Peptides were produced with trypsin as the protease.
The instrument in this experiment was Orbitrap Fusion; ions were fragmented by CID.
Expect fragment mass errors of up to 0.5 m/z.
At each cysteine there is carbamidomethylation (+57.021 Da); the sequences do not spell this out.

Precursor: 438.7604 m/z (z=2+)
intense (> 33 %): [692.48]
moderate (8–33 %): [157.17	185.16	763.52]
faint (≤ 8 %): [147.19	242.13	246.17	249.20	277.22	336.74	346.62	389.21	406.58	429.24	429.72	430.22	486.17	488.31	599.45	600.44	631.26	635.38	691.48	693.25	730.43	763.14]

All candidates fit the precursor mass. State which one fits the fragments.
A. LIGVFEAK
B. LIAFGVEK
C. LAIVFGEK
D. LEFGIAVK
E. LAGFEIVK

E, sequence LAGFEIVK.

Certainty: high
Ion assignments: 246.17 is y2 | 488.31 is y4 | 635.38 is y5 | 692.48 is y6 | 763.52 is y7 | 185.16 is b2 | 242.13 is b3 | 389.21 is b4 | 730.43 is b7 | 157.17 is a2 | 429.72 is parent-H2O²⁺